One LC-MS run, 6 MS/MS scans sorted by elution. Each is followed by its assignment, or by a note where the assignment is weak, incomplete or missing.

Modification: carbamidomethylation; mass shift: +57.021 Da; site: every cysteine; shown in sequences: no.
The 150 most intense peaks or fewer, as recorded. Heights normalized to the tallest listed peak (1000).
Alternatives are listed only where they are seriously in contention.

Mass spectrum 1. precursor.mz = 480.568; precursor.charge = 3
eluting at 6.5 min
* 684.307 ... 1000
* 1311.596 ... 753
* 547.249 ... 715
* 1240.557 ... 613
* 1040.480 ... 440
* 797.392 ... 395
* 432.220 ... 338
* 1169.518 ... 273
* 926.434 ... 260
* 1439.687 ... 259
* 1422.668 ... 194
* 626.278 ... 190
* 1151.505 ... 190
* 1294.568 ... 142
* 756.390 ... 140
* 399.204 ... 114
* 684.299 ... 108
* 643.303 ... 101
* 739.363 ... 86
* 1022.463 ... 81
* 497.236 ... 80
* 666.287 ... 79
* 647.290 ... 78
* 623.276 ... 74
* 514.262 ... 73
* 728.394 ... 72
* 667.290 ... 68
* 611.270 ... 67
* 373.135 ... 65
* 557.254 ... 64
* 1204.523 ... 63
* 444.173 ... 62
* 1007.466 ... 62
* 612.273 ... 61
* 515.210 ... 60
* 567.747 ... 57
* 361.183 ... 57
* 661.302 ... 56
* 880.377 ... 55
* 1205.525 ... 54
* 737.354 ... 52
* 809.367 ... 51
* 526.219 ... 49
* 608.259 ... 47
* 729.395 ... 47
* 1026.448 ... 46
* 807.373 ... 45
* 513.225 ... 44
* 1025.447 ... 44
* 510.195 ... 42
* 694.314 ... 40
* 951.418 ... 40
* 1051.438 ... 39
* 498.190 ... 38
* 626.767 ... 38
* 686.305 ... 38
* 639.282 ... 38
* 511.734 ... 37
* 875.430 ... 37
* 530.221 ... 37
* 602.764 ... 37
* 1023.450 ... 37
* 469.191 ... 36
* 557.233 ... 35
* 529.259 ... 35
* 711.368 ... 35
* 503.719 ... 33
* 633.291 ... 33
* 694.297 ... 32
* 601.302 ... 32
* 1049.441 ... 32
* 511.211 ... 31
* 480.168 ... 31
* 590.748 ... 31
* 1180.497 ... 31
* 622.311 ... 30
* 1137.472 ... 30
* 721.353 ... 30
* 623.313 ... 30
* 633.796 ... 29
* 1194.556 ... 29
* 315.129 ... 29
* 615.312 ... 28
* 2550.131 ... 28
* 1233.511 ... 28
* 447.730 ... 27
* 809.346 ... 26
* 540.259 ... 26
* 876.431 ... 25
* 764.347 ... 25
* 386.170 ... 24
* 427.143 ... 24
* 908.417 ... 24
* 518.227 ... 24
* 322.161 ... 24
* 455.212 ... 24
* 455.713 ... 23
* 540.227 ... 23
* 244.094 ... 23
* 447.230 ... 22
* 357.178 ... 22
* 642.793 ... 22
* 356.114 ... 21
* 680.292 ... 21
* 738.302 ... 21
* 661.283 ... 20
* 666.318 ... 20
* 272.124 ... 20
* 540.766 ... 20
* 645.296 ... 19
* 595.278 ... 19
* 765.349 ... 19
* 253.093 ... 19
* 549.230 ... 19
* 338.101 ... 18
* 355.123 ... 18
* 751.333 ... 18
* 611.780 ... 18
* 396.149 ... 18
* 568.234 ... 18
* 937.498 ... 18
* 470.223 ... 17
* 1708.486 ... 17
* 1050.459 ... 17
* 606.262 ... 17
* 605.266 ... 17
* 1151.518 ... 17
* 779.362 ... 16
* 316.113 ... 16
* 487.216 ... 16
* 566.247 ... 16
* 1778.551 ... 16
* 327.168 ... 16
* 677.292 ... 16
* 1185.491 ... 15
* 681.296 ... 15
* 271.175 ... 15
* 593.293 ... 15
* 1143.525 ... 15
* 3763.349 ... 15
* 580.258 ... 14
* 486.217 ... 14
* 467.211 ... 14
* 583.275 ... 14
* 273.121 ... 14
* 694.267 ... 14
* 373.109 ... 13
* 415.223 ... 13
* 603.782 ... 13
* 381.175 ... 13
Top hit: KAAENELHDAADR 99%
Monoisotopic mass: 1438.6801 Da; Matched intensity: 69%
Marked peaks: y6 684.307 | y12 1311.596 | y5 547.249 | y11 1240.557 | y9 1040.480 | y7 797.392 | y4 432.220 | y10 1169.518 | y8 926.434 | p 1439.687 | b6-17 626.278 | y10-18 1151.505 | y12-17 1294.568 | b7 756.390 | y7(2+) 399.204 | b6 643.303 | b7-17 739.363 | y9-18 1022.463 | b5-17 497.236 | y12-18(2+) 647.290 | b5 514.262 | a7 728.394 | internal-ENE 373.135 | internal-AENE 444.173 | y3 361.183 | a7 iso1 729.395 | y9-18(2+) 511.734 | b8-18 875.430 | y5-17 530.221 | y9-17 1023.450 | b12(2+) 633.291 | b12(2+) iso1 633.796 | internal-AEN 315.129 | a6 615.312 | b10(2+) 540.259 | b8-18 iso1 876.431 | internal-AAEN 386.170 | y8-18 908.417 | b6(2+) 322.161 | y8-17(2+) 455.212 | y8-17(2+) iso1 455.713 | internal-EN 244.094 | b8(2+) 447.230 | internal-NEL 357.178 | internal-AAE 272.124 | internal-HD 253.093 | internal-ENE-18 355.123 | y11-18(2+) 611.780 | b3 271.175 | internal-ENEL 486.217 | y2-17 273.121

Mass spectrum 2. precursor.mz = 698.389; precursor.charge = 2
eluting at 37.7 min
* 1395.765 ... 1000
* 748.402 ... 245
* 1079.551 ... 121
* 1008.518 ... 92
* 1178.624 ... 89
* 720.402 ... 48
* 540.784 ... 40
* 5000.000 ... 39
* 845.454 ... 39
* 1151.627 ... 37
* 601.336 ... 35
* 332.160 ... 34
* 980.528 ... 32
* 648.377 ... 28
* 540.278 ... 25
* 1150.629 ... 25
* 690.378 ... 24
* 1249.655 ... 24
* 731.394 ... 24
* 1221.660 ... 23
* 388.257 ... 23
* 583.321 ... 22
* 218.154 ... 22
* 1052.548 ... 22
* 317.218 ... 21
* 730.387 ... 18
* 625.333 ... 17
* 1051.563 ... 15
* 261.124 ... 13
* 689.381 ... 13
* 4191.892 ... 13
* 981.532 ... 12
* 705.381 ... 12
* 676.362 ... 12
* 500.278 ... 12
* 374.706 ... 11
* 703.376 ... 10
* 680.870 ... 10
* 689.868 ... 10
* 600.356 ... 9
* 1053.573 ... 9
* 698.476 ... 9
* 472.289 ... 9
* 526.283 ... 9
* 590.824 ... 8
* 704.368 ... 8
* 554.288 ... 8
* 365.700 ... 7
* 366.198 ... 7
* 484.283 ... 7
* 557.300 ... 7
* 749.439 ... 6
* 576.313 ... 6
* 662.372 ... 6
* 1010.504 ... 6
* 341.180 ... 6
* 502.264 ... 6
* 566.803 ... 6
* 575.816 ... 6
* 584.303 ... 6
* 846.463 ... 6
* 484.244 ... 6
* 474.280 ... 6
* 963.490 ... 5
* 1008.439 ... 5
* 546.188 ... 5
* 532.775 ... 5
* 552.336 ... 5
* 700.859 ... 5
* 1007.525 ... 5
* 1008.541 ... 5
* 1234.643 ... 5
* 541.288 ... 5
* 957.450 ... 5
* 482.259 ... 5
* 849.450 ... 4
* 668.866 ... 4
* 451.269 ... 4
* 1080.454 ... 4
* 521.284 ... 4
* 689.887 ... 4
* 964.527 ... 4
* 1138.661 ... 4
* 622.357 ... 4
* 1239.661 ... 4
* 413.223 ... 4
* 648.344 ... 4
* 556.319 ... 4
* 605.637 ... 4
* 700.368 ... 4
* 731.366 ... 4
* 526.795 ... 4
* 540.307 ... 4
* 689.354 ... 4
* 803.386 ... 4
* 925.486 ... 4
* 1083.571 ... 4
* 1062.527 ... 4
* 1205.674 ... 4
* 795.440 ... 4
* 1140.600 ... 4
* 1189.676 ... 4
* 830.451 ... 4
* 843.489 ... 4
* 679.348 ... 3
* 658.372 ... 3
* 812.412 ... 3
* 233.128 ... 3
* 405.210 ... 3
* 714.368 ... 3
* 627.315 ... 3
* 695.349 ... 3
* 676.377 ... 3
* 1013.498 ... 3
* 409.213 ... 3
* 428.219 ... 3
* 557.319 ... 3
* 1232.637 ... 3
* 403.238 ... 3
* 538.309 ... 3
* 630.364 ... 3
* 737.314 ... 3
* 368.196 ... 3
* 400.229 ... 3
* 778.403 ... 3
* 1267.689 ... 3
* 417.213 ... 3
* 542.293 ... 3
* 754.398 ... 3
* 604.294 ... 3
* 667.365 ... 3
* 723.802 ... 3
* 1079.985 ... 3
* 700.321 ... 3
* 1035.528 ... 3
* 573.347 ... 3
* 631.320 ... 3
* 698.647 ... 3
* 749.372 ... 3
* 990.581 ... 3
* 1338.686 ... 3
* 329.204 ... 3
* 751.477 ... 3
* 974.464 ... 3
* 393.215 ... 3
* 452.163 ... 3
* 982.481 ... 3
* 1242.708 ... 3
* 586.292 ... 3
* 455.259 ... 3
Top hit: RTIETFPYAVAK 99%
Monoisotopic mass: 1394.7558 Da; Matched intensity: 76%
Marked peaks: p 1395.765 | b6 748.402 | b9 1079.551 | b8 1008.518 | b10 1178.624 | a6 720.402 | b7 845.454 | b5 601.336 | internal-PYA 332.160 | a8 980.528 | y6 648.377 | b9(2+) 540.278 | a10 1150.629 | b11 1249.655 | y11-18 1221.660 | y4 388.257 | b5-18 583.321 | y2 218.154 | y3 317.218 | b6-18 730.387 | b11(2+) 625.333 | a9 1051.563 | p-18(2+) 689.381 | a8 iso1 981.532 | b4 500.278 | b6(2+) 374.706 | p-17(2+) 689.868 | a4 472.289 | b6-18(2+) 365.700 | b6-18(2+) iso1 366.198 | internal-PYAVA 502.264 | b5-17 584.303 | b7 iso1 846.463 | y9-18 1007.525 | p-18(2+) iso1 689.887 | y11 1239.661 | b6-17 731.366 | b9-17 1062.527 | y7 795.440 | b11-17 1232.637 | y7-17 778.403

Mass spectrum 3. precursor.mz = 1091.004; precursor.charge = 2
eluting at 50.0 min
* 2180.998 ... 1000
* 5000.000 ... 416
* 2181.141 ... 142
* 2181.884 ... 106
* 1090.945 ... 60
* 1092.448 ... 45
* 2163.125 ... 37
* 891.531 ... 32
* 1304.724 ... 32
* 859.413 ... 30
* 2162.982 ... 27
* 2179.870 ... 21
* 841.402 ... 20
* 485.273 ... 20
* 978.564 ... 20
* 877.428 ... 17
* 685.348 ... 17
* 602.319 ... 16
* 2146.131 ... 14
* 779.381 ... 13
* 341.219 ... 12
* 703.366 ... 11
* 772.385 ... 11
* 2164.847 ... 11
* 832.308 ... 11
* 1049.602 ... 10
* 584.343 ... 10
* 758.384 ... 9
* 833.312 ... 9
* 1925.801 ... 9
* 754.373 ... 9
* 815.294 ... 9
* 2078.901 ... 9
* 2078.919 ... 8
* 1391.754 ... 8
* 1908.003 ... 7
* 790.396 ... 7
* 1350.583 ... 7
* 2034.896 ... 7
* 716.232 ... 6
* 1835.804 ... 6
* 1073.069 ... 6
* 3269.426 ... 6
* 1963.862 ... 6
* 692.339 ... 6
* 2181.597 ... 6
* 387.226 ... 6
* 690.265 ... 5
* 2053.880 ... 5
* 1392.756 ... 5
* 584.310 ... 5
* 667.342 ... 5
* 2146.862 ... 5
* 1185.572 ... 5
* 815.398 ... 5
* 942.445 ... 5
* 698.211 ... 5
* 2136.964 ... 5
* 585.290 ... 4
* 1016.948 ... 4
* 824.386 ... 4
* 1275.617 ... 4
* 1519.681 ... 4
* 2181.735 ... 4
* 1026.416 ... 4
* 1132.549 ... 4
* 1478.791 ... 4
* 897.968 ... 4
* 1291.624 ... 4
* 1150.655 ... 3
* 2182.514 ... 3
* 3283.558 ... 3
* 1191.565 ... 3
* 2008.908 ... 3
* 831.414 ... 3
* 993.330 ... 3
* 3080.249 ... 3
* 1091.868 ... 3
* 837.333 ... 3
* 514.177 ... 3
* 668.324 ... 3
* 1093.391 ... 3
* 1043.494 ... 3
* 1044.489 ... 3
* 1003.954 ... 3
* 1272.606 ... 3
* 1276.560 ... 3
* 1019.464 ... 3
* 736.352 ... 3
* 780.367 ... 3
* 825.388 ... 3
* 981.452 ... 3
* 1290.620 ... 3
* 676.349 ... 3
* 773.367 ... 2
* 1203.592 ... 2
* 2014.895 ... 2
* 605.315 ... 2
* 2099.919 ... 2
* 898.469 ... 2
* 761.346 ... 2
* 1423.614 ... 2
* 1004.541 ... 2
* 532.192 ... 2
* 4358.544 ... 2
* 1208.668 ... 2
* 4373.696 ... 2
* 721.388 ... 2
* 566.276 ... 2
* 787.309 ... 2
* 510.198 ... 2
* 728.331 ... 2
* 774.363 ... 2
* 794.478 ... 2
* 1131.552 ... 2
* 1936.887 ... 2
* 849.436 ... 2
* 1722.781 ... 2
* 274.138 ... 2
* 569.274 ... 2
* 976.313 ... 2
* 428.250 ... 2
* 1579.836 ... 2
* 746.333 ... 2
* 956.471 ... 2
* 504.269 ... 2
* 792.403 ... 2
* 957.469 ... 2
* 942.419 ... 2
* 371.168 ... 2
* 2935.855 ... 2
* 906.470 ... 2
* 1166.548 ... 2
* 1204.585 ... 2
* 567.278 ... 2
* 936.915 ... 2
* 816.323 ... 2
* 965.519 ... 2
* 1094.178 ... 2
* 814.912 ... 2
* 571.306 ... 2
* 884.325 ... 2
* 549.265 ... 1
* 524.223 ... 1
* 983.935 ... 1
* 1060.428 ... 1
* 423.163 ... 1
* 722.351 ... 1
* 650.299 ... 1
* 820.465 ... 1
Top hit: TACYGHFGRPEFPWEQAK 60%
Marked peaks: p 2180.998 | y6 758.384 | b17 2034.896 | b15 1835.804 | b16 1963.862 | b6 690.265 | y16 2008.908 | b7 837.333 | b11 1276.560 | b12 1423.614 | y9(2+) 566.276 | y9 1131.552 | y13(2+) 814.912

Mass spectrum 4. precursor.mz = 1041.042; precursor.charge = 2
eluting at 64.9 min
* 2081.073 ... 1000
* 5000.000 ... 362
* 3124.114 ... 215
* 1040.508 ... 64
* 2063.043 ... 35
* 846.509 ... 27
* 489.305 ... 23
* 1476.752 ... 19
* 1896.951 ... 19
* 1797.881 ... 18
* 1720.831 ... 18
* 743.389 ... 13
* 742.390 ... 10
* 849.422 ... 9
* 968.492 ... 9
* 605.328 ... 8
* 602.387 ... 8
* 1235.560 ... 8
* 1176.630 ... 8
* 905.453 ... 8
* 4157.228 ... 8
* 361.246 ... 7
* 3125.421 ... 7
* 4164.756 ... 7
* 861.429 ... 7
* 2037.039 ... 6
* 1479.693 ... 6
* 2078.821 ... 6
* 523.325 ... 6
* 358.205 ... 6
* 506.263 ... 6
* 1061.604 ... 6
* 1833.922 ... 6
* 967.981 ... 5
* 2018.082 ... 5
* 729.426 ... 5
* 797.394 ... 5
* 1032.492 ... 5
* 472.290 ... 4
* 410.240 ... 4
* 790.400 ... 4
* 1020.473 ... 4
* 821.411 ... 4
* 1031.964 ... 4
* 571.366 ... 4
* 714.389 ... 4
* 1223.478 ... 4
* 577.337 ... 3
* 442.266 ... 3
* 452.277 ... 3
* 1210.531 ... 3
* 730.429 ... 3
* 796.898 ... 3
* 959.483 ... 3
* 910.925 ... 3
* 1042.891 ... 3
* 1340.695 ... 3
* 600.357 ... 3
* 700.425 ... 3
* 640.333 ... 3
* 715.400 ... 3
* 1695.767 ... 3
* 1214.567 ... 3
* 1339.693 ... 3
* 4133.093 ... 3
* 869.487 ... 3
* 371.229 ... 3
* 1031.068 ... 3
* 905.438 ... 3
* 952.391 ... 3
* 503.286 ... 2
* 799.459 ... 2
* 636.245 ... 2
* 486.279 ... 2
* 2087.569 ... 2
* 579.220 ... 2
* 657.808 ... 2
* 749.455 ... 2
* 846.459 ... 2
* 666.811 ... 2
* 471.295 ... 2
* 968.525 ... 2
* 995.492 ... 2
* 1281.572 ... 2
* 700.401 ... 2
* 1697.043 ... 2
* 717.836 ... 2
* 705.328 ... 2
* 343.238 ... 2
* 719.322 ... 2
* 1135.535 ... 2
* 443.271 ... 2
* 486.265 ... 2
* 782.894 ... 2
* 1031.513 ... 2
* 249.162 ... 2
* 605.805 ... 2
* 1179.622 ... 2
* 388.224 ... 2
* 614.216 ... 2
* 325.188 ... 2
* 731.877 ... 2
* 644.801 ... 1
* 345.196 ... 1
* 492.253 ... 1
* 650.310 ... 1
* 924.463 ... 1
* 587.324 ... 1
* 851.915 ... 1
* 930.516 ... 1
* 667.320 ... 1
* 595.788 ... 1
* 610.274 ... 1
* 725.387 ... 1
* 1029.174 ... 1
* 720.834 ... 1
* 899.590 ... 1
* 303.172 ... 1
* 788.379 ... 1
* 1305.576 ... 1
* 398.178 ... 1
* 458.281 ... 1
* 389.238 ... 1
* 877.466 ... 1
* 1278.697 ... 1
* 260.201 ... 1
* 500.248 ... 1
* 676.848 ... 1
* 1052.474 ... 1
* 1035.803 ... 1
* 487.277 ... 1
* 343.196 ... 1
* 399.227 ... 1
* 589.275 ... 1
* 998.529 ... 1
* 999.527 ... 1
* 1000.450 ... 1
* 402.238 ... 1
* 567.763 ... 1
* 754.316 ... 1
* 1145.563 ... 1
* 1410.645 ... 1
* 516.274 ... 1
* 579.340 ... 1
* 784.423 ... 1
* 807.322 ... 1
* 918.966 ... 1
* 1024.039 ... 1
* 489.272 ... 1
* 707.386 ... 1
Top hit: AIVTGYHYDNTPFIQLTK 90%
Monoisotopic mass: 2080.0629 Da; Matched intensity: 56%
Marked peaks: p 2081.073 | y7 846.509 | y4 489.305 | y12 1476.752 | y16 1896.951 | y15 1797.881 | b15 1720.831 | b7 742.390 | b6 605.328 | y5 602.387 | b11 1235.560 | y10 1176.630 | b8 905.453 | y3 361.246 | b13 1479.693 | y9 1061.604 | b16 1833.922 | b17(2+) 967.981 | b14(2+) iso1 797.394 | b9 1020.473 | a7 714.389 | a6 577.337 | b5 442.266 | b14(2+) 796.898 | y11 iso1 1340.695 | y11 1339.693 | b12-18(2+) 657.808 | y6 749.455 | b12(2+) 666.811 | y4-18 471.295 | y3-18 343.238 | b5 iso1 443.271 | b6-18 587.324 | b15-18(2+) 851.915 | b14-17(2+) 788.379 | b10(2+) 567.763

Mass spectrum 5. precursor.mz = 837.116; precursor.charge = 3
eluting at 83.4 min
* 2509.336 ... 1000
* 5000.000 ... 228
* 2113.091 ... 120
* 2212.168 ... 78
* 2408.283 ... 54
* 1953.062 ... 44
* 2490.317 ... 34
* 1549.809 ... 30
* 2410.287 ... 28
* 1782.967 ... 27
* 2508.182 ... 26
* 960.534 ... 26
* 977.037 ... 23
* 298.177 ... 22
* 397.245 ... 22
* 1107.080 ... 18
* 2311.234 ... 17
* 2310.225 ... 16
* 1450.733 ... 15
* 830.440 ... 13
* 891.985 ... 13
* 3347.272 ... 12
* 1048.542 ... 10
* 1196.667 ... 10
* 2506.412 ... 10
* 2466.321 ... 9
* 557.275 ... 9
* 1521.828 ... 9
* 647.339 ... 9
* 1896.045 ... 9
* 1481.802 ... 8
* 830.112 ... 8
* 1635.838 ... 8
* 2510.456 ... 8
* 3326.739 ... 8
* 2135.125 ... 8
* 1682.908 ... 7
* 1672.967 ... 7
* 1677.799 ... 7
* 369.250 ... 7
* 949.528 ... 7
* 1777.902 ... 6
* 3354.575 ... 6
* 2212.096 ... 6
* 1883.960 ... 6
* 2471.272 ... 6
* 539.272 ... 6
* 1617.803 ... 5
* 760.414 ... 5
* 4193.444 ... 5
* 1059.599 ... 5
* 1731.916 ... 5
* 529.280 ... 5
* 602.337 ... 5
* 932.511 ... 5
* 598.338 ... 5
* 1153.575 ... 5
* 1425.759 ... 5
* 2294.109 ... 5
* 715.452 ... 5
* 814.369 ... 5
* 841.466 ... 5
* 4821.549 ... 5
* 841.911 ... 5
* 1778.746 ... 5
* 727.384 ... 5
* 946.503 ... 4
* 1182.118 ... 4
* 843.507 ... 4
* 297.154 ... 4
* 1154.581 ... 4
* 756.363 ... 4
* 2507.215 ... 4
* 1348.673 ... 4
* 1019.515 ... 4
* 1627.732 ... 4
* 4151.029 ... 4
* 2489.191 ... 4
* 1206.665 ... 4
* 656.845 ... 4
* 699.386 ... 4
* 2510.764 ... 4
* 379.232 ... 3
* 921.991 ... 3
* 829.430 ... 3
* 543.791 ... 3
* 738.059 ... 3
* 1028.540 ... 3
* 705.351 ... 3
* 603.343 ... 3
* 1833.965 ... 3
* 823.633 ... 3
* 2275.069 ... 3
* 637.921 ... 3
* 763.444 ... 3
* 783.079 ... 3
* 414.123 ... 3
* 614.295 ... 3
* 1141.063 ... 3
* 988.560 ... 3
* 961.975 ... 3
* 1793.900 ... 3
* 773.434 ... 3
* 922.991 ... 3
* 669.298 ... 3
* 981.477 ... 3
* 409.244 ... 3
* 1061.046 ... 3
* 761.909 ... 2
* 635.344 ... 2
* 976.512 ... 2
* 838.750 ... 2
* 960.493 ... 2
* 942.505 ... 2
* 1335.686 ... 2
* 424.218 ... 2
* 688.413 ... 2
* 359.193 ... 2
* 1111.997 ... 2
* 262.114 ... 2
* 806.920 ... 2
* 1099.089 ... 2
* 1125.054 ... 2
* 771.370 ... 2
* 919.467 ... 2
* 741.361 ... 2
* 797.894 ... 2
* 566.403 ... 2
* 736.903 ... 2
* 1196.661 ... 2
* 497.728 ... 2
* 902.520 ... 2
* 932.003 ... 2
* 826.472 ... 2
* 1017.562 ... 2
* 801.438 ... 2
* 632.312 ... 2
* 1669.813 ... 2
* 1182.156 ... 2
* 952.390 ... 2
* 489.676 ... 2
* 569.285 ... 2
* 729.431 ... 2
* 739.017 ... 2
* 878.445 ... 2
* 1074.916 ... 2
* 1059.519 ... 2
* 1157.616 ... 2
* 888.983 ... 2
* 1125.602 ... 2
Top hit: TPVVCGITSLGLDHVSILGNTIDK 90%
Monoisotopic mass: 2508.3258 Da; Matched intensity: 67%
Marked peaks: p 2509.336 | y20 2113.091 | y21 2212.168 | y23 2408.283 | y19 1953.062 | b15 1549.809 | y17 1782.967 | y9 960.534 | y19(2+) 977.037 | b3 298.177 | b4 397.245 | b14 1450.733 | y17(2+) 891.985 | y20-17(2+) 1048.542 | y11 1196.667 | b5 557.275 | y6 647.339 | y18 1896.045 | y14 1481.802 | b21 2135.125 | a4 369.250 | b5-18 539.272 | y7 760.414 | y10 1059.599 | b17-18 1731.916 | a5 529.280 | y16(2+) 841.466 | b7 727.384 | b23(2+) 1182.118 | a7 699.386 | b4-18 379.232 | y21(3+) 738.059 | b10 1028.540 | b6 614.295 | internal-GITS 359.193 | b18(2+) 932.003

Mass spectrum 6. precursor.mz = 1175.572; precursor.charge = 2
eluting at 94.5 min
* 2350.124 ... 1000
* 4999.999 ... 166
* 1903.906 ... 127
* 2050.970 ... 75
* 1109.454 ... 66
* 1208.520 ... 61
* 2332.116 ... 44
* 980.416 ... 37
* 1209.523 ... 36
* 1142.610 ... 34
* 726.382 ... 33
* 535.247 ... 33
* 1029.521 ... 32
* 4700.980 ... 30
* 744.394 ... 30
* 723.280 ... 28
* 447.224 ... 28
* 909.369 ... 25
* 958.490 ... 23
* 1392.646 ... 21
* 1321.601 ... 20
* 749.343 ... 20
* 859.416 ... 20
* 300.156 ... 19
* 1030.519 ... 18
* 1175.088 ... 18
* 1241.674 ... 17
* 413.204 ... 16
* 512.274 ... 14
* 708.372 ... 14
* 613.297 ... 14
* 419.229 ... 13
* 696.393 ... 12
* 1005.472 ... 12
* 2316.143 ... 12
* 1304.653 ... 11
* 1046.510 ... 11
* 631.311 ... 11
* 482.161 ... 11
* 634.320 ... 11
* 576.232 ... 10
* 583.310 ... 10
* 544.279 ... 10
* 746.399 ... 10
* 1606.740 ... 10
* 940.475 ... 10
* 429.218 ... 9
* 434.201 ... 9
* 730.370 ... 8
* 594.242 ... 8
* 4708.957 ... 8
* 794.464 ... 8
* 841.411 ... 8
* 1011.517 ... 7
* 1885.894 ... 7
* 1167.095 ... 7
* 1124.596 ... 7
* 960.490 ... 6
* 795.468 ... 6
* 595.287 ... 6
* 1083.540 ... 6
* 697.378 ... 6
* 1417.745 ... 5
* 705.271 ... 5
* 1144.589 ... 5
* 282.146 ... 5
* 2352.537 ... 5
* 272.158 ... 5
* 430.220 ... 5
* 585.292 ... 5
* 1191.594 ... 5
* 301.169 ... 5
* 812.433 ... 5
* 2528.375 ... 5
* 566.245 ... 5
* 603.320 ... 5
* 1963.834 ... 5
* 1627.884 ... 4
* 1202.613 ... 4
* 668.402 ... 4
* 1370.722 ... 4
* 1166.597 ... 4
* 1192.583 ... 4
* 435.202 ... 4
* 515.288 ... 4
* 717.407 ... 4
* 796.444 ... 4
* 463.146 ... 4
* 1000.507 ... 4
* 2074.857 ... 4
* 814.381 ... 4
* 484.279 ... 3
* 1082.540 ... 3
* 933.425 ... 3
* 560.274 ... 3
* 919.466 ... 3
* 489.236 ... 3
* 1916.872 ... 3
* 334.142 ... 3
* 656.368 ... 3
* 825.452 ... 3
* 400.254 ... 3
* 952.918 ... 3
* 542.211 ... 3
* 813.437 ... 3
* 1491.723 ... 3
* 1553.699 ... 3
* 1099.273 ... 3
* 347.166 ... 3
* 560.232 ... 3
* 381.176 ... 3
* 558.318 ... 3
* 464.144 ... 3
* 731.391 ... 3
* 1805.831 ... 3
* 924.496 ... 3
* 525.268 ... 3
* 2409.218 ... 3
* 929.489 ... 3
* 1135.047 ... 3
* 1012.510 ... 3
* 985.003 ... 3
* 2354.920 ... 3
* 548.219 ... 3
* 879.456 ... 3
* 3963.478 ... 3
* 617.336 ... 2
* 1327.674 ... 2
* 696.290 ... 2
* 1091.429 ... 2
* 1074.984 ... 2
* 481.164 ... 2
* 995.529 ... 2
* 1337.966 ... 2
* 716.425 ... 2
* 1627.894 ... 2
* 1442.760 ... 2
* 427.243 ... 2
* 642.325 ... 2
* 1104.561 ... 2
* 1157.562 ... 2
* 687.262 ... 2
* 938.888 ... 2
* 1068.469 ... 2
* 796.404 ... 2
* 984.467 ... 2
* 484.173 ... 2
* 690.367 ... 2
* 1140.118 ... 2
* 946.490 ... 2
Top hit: EGIFPSIDVAIVEACDVTSDGR 99%
Monoisotopic mass: 2349.1158 Da; Matched intensity: 74%
Marked peaks: p 2350.124 | y18 1903.906 | y19 2050.970 | y10 1109.454 | y11 1208.520 | y9 980.416 | y11 iso1 1209.523 | b11 1142.610 | b7-18 726.382 | y5 535.247 | b10 1029.521 | b7 744.394 | b4 447.224 | y8 909.369 | b9 958.490 | y13 1392.646 | y12 1321.601 | y7 749.343 | b8 859.416 | b3 300.156 | b10 iso1 1030.519 | b12 1241.674 | internal-PSID 413.204 | internal-PSIDV 512.274 | b6-18 613.297 | a4 419.229 | b6 631.311 | y6 634.320 | internal-PSIDVA 583.310 | b5 544.279 | y15 1606.740 | b9-18 940.475 | b4-18 429.218 | y4 434.201 | b8-18 841.411 | b10-18 1011.517 | y18-18 1885.894 | b11-18 1124.596 | b3-18 282.146 | a3 272.158 | b4-18 iso1 430.220 | b13 1370.722 | y4 iso1 435.202 | y20(2+) 1082.540 | y14 1491.723 | y3 347.166 | y10-18 1091.429

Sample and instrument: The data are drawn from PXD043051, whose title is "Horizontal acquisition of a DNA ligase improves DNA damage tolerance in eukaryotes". Organism: Adineta vaga. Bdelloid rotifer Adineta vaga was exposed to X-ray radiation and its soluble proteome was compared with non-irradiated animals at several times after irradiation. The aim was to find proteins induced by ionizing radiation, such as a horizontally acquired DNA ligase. The proteins had been digested by trypsin. Source instrument: timsTOF Pro.